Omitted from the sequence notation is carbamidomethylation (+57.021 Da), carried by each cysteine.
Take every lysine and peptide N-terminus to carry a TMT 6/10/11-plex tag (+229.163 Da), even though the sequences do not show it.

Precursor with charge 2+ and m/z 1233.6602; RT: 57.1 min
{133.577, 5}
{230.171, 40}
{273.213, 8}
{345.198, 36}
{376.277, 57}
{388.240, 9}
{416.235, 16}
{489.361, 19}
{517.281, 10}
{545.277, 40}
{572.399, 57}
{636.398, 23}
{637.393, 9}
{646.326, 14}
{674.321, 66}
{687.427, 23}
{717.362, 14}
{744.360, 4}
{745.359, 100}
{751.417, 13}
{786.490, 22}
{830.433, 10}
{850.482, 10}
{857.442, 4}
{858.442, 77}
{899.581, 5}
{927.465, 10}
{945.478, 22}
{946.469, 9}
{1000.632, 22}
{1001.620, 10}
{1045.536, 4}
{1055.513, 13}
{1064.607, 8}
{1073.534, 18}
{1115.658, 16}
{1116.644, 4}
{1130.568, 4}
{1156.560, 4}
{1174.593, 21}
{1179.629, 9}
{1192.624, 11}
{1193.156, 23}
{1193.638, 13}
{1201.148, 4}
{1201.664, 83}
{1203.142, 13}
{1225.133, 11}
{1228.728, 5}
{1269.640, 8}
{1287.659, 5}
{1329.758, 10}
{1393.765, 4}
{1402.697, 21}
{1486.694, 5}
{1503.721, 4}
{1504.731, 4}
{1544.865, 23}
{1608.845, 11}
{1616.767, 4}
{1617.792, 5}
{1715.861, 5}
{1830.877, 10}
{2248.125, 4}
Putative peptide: DAEEAISQTIDTIVDM[+15.9949]IK
Match probability: 99%
Intensity explained: 83%
Bond coverage: 17 of 17
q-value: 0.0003
Organism: Homo sapiens
Observed mass: 2465.306 Da
Ions assigned:
b5+: 745.359
parent-CH4SO++: 1201.664
b6+: 858.442
b4+: 674.321
y3-CH4SO+: 572.399
y1+: 376.277
whole tag: 230.171
b3+: 545.277
b1+: 345.198
y4-CH4SO+: 687.427
y3+: 636.398
y7-CH4SO+: 1000.632
y5-CH4SO+: 786.490
b7+: 945.478
b11+: 1402.697
b9+: 1174.593
y2+: 489.361
b8+: 1073.534
y8-CH4SO+: 1115.658
b2+: 416.235
a4+: 646.326
a5+: 717.362
b8-H2O+: 1055.513
y4+: 751.417
parent-NH3++: 1225.133
y12+: 1608.845
y5+: 850.482
b7-H2O+: 927.465
a3+: 517.281
y8+: 1179.629
a2+: 388.240
y7+: 1064.607
b10-H2O+: 1269.640
y6-CH4SO+: 899.581
b12-NH3+: 1486.694
b10+: 1287.659
b14+: 1715.861
b12+ isotope: 1504.731
a8+: 1045.536
y10+: 1393.765
b9-H2O+: 1156.560
b12+: 1503.721

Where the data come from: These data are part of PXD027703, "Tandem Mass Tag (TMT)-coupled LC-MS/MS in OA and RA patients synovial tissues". Species sampled: Homo sapiens. Sample details: run type: fraction series; material: synovial tissue; mixed groups: rheumatoid arthritis pools and osteoarthritis pools; extract: high pH reversed-phase peptide fraction. The digest was prepared with trypsin. Instrument used: Q Exactive. Fragmentation used: HCD.